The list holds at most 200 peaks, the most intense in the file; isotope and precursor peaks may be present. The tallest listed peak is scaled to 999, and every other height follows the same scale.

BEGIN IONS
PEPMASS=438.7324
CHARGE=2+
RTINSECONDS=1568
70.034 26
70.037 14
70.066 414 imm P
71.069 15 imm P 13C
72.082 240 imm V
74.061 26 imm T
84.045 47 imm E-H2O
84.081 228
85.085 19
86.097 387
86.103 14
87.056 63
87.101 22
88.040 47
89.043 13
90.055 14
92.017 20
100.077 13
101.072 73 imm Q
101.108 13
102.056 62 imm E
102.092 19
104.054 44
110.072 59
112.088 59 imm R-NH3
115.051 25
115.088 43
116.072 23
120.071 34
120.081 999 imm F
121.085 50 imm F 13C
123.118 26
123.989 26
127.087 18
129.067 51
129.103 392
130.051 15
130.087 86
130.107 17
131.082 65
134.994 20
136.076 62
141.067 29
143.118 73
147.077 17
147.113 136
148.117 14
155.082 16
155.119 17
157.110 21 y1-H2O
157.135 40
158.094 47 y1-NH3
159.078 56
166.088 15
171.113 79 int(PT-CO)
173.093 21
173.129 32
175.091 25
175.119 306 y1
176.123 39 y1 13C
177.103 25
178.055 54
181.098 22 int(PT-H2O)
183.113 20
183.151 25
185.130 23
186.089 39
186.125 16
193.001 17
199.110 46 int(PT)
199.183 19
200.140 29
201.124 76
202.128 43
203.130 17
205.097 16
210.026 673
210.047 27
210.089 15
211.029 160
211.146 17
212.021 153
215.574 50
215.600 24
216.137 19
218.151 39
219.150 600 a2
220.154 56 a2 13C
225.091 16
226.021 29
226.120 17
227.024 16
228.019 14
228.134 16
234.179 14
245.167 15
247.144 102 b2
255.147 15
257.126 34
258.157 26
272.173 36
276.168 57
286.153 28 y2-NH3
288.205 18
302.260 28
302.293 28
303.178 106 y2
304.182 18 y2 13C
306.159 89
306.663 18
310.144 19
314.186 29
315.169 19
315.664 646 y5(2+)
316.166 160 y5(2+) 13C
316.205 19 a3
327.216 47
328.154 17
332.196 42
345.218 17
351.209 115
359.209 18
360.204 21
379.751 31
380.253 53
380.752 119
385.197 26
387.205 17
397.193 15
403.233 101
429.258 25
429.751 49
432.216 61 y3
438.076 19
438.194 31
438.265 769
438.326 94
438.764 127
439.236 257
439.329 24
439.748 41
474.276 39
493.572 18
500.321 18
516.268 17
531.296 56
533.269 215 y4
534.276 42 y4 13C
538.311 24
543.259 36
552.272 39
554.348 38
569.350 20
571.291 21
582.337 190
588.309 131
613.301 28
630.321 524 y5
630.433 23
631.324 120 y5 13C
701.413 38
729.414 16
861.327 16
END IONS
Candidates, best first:
* FVPTEQR: 90%
Molecular formula: C39H61N11O12 | Bonds covered: 5 of 6 | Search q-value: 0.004 | Taxon: Ectocarpus siliculosus

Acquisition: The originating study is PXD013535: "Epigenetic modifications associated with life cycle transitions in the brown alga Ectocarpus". Biological source: Ectocarpus siliculosus. Proteolysis: trypsin. Data were collected with HCD fragmentation on Q Exactive HF-X.